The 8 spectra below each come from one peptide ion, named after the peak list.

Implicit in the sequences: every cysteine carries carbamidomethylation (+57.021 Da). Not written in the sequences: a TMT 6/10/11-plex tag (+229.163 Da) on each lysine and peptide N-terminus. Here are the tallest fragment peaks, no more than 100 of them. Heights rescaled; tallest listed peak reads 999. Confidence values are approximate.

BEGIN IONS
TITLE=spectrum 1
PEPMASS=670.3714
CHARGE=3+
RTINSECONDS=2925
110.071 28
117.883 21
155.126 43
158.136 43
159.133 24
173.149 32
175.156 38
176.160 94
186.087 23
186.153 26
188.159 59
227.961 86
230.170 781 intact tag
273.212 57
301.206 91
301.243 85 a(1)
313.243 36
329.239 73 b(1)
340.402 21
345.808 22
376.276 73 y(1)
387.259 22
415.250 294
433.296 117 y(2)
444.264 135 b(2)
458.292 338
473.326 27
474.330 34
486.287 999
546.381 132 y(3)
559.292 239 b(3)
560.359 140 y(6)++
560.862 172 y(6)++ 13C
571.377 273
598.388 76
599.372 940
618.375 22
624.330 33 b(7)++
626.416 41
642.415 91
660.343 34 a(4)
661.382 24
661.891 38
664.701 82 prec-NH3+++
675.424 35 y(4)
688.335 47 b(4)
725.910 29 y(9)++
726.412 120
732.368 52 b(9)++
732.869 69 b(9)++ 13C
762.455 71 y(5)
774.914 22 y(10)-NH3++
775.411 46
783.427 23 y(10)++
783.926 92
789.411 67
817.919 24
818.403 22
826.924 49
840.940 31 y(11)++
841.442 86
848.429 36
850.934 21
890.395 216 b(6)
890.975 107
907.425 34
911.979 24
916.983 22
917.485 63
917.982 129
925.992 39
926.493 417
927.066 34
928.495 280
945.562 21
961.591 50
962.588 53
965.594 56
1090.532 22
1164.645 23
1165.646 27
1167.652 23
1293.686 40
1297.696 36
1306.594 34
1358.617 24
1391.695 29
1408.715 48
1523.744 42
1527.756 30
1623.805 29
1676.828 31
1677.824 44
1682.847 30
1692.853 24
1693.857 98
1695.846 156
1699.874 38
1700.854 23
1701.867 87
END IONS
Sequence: VDDESDKSELGK (99%)
Mass error: -0.5 ppm

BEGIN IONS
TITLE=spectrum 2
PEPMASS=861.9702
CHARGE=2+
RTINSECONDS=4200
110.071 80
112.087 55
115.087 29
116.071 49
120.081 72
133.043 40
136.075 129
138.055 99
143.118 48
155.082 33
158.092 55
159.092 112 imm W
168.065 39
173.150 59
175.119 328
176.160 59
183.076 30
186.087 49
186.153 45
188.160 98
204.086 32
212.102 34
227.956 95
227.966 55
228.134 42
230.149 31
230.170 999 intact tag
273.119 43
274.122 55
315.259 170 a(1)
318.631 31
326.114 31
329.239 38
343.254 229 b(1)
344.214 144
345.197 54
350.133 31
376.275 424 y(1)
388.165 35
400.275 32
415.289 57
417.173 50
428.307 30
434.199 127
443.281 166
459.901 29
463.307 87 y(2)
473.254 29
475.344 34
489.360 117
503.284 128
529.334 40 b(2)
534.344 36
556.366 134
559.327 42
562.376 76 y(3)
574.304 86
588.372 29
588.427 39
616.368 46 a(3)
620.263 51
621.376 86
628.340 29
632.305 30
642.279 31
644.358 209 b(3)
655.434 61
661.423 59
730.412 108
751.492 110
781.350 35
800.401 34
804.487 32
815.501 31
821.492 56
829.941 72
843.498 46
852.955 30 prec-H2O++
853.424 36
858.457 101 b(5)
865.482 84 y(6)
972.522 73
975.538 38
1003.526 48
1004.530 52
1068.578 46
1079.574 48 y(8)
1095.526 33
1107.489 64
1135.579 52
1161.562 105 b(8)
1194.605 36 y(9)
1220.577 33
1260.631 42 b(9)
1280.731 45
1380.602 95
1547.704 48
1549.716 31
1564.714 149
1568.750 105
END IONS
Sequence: LWDVDTSDVSK (99%)
Mass error: +1.0 ppm

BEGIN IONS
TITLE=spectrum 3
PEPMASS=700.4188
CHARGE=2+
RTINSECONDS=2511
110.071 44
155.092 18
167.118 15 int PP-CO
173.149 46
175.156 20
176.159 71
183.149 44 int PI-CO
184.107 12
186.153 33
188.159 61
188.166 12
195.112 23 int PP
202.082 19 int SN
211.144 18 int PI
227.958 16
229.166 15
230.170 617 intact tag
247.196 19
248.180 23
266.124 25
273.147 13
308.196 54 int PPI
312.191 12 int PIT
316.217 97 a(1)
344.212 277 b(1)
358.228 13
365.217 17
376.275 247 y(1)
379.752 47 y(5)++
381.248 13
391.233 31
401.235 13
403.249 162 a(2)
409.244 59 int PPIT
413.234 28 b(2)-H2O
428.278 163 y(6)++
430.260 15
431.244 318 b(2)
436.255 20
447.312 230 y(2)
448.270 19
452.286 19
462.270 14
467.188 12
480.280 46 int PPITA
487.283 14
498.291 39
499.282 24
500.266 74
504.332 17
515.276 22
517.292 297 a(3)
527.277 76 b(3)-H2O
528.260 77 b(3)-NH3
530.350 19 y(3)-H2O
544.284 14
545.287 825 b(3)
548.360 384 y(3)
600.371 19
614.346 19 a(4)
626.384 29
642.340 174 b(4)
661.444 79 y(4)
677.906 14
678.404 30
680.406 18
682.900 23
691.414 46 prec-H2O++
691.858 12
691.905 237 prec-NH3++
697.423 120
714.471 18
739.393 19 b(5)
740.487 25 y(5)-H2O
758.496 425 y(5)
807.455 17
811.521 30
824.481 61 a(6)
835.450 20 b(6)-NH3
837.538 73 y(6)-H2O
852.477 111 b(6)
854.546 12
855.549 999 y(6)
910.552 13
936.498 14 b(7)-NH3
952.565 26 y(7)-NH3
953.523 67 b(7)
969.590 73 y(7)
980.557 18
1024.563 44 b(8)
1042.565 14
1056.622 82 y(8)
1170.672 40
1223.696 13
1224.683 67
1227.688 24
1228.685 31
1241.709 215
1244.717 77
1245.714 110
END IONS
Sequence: NSNPPITAK (99%)
Mass error: -0.4 ppm

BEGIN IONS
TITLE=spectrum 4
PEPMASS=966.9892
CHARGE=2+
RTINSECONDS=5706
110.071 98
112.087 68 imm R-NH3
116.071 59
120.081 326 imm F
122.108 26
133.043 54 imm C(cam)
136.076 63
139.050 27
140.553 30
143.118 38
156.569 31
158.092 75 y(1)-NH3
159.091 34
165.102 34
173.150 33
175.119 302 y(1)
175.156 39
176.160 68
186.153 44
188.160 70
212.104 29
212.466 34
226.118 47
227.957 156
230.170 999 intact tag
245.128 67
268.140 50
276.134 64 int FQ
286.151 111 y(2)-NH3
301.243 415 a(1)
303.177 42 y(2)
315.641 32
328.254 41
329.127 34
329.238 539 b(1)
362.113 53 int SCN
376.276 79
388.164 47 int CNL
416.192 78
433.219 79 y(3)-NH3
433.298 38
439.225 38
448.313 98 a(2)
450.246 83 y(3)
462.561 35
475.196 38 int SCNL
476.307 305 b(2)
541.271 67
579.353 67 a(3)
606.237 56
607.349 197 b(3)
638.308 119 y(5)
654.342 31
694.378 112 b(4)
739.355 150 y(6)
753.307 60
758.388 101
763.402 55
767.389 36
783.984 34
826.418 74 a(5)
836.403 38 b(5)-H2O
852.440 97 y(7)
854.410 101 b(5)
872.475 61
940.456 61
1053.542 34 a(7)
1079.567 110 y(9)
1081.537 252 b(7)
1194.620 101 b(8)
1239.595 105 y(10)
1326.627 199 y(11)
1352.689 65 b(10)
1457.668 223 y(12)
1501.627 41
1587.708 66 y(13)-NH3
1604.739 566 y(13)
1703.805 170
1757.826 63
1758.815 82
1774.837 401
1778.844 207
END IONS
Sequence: VFMSCNLITGMFQR (99%)
Mass error: +0.8 ppm

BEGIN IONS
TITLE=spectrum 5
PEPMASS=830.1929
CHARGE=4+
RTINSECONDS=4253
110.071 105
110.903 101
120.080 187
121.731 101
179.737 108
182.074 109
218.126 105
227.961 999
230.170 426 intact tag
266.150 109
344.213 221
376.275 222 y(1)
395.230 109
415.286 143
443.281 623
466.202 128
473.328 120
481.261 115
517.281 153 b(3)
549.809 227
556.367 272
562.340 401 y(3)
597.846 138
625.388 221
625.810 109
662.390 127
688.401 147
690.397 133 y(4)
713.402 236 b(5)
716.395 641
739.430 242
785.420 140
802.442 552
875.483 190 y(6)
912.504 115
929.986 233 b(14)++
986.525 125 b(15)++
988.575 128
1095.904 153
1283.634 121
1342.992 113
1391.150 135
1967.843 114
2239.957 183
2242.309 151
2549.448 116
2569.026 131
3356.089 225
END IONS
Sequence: EASPVSMASPAKDELTQEINAQGEK (90%)
Mass error: -0.1 ppm

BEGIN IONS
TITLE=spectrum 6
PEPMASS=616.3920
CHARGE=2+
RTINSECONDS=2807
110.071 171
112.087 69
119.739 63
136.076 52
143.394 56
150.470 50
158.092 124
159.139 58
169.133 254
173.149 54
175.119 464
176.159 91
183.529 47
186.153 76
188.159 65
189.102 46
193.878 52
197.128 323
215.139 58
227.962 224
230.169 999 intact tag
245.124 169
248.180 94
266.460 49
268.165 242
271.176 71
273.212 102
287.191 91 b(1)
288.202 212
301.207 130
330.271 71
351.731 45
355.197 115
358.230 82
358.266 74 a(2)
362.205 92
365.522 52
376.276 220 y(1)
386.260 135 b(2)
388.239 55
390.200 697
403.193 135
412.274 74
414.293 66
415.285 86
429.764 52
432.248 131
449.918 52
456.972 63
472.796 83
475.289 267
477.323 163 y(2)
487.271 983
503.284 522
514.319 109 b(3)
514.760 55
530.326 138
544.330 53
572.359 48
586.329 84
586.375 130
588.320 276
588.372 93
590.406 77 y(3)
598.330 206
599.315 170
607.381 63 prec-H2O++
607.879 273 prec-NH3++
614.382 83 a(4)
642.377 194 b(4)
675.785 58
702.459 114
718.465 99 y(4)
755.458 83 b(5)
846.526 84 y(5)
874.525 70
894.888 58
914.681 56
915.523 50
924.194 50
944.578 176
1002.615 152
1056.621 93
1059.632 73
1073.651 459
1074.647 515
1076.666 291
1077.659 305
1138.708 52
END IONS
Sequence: GVQQLTK (90%)
Mass error: -0.6 ppm

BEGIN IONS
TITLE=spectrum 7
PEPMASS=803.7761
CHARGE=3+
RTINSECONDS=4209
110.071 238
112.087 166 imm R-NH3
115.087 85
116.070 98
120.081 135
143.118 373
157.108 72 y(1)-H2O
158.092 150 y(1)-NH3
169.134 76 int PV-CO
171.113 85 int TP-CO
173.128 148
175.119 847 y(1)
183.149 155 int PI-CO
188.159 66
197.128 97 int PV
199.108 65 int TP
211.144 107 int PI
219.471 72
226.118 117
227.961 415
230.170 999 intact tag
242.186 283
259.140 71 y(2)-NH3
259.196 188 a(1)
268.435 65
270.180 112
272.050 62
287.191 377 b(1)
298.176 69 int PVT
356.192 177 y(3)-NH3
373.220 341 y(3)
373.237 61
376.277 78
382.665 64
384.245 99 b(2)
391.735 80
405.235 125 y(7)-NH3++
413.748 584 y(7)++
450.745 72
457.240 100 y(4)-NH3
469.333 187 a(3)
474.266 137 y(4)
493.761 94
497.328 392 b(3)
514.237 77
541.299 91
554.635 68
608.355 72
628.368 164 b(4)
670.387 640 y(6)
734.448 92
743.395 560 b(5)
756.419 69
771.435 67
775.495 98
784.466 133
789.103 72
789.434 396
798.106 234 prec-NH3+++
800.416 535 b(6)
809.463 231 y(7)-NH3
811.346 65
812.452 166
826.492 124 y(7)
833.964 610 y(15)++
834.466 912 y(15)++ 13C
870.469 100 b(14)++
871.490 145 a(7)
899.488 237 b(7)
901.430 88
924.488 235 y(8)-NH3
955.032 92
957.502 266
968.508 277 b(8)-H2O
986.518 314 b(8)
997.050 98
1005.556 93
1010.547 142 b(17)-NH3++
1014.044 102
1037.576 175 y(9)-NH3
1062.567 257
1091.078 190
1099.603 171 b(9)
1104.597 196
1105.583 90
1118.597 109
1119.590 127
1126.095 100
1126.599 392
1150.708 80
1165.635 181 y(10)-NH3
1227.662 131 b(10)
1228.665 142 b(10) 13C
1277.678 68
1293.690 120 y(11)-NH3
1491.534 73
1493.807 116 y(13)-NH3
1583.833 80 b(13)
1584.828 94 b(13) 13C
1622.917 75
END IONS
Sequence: GPIMDGVSLQQLDRPVTPTR (99%)
Mass error: +0.7 ppm

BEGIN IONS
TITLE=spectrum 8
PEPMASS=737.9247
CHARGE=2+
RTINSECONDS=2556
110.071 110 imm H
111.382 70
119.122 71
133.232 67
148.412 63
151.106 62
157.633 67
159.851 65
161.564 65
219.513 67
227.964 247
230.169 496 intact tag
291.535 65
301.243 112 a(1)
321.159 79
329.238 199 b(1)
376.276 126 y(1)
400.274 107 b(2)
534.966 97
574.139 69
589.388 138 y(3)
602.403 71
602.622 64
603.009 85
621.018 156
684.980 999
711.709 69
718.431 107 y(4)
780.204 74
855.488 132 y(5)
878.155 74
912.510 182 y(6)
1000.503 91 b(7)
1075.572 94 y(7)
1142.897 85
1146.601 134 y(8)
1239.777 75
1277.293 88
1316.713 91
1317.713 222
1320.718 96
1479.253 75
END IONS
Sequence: VAYGHENVK (99%)
Mass error: +0.2 ppm

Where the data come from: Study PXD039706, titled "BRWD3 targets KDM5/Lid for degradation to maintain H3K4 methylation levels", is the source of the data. The sample originates from Drosophila melanogaster. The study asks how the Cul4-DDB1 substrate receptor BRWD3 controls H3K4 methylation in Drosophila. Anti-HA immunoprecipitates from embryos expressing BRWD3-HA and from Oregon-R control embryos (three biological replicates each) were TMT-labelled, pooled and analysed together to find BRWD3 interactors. The sample: material: embryos; time: 18-24 h after egg laying; extract: anti-HA immunoprecipitation; mixed conditions: BRWD3-HA IP and Oregon-R control IP, 3 replicates each. The digestion used trypsin. Peptides were fragmented with HCD and the spectra were recorded on Orbitrap Fusion.